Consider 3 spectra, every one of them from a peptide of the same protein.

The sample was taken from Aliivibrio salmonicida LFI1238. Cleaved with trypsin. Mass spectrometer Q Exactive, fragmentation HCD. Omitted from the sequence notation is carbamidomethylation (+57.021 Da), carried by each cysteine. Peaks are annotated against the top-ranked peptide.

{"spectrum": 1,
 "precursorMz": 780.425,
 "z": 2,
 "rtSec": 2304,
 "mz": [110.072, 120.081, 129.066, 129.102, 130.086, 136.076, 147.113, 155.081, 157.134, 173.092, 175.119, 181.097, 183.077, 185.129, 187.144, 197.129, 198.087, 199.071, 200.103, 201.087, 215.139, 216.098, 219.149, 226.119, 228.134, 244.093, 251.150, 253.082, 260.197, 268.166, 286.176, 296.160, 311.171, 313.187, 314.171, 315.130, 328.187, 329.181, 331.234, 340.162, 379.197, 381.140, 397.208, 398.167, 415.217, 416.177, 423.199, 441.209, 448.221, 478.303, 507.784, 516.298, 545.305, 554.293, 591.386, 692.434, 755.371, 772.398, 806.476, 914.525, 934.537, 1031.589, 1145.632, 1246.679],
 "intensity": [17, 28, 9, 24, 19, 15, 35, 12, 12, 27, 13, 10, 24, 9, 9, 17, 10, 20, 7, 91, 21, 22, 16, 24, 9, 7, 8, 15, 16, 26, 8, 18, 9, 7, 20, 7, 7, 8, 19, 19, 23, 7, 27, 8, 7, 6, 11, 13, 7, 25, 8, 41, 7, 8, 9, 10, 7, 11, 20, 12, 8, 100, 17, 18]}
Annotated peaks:
ion	m/z
imm(F)	120.081
y1-H2O	129.102
y1-NH3	130.086
y1	147.113
int. AI-CO	157.134
a2	173.092
b2-H2O	183.077
int. AI	185.129
int. IT-CO	187.144
int. IT-H2O	197.129
int. TN-H2O	198.087
b2	201.087
int. IT	215.139
int. TN	216.098
int. PQ	226.119
y2	260.197
a3	286.176
b3-H2O	296.160
int. ITN-H2O	311.171
b3	314.171
int. ITN	329.181
y3	331.234
int. NPQ	340.162
b4-H2O	397.208
b4	415.217
int. TNPQ	441.209
y4	478.303
y9-NH3++	507.784
y9++	516.298
int. PQNTL	554.293
y5	591.386
y6	692.434
y7	806.476
y8	934.537
y9	1031.589
y10	1145.632
y11	1246.679
Possible identities: {"Q(deam)AITNPQNTLFAIK": "almost certain, 99%"}

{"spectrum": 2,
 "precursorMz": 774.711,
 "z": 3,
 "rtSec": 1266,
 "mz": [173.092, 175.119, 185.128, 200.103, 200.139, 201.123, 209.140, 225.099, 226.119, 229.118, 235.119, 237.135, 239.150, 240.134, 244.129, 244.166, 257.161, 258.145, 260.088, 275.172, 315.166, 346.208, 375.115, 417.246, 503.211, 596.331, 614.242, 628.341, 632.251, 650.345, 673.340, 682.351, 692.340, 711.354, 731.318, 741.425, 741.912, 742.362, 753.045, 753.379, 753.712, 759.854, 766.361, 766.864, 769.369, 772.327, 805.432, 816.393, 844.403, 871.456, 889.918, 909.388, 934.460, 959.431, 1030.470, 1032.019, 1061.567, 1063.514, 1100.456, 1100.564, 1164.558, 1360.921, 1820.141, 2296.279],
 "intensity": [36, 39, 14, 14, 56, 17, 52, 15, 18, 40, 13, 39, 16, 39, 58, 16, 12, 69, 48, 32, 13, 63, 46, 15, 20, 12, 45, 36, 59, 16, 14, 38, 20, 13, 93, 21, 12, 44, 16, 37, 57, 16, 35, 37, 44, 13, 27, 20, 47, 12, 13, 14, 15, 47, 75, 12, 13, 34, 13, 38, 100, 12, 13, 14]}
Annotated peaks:
ion	m/z
int. QA	200.103
int. AK	200.139
int. EV-CO	201.123
int. EV	229.118
int. DK	244.129
y2-H2O	257.161
y2-NH3	258.145
b3	260.088
y2	275.172
int. DAK	315.166
y3	346.208
b4	375.115
y4	417.246
b5	503.211
b6-H2O	614.242
y6-CH4SO	628.341
b6	632.251
y12-CH4SO++	650.345
y12-H2O++	673.340
y12++	682.351
y6	692.340
b7	731.318
y7-CH4SO	741.425
precursor-CH4SO+++	753.379
precursor-CH4SO+++ isotope	753.712
y7	805.432
b8	844.403
y8	934.460
b9	959.431
b10	1030.470
y18++	1032.019
y9	1063.514
y10-CH4SO	1100.564
y10	1164.558
Possible identities: {"SGDDKEVIDAKTQ(deam)ELM(ox)QAAQK": "almost certain, 99%"}

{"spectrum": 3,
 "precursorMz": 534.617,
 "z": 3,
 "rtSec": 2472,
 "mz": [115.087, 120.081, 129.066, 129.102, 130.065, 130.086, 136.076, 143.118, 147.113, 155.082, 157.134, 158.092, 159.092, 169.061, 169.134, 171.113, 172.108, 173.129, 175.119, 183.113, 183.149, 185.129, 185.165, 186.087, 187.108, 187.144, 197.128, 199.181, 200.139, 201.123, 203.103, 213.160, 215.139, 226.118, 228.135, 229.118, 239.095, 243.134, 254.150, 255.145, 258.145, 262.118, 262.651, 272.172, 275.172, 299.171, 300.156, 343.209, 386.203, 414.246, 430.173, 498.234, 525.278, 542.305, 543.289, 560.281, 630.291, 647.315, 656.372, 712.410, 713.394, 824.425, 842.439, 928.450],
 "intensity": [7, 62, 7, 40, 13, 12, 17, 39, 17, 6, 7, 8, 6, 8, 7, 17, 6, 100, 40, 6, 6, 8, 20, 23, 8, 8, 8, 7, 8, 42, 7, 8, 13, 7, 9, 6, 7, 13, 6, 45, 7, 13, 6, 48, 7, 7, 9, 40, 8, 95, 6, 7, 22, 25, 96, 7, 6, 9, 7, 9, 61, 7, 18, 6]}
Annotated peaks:
ion	m/z
imm(F)	120.081
int. LG-CO	143.118
y1-NH3	158.092
int. LG	171.113
y3++	172.108
a2	173.129
y1	175.119
b2-H2O	183.113
int. GQ	186.087
int. NL-CO	200.139
b2	201.123
int. LE-CO	215.139
int. NL	228.135
int. LE	243.134
y2-NH3	255.145
b3	258.145
int. FN	262.118
y2	272.172
int. LGQ	299.171
int. LEG	300.156
y3	343.209
b4	386.203
y4	414.246
y5	543.289
b6-NH3	630.291
b6	647.315
y6	656.372
y7	713.394
y8-H2O	824.425
y8	842.439
b9-H2O	928.450
Possible identities: {"SLGQFNLEGIQ(deam)AAPR": "almost certain, 98%"}

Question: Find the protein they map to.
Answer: Chaperone protein DnaK (dnaK, B6EKA1).

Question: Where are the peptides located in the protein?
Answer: QAITNPQNTLFAIK (56-69), SLGQFNLEGIQAAPR (452-466), SGDDKEVIDAKTQELMQAAQK (576-596).

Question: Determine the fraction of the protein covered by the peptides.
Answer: Together they cover 50 out of 633 residues (8%).